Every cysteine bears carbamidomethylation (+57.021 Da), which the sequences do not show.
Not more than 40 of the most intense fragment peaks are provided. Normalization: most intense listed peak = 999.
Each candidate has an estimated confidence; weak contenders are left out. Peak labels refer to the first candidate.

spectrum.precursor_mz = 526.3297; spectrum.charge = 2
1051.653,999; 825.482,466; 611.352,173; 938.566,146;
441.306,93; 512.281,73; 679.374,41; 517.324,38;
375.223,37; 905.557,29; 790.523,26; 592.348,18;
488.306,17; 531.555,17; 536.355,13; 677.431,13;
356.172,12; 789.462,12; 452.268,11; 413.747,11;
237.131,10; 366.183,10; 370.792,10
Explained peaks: 375.223 y3; 441.306 b3; 512.281 y4; 517.324 precursor-H2O++; 611.352 y5; 677.431 b5; 790.523 b6; 825.482 y6; 938.566 y7; 1051.653 precursor
Candidates:
  LIK(hib)VHLDK (highly likely, 90%)
Mods: hydroxyisobutyrylation on K3; Intensity explained: 91%; From protein: Small ribosomal subunit protein eS7 (Rps7, P62082); Organism: Mus musculus

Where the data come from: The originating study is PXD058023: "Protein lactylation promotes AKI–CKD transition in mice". Material from Mus musculus was analysed. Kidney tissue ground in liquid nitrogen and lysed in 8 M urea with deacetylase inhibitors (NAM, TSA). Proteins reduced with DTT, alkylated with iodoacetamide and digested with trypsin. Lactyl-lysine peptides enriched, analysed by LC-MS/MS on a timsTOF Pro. The sample: material: kidney. The protease used was trypsin. MS/MS acquired on timsTOF Pro. Charge deconvolution was applied to those fragments whose charge was readable.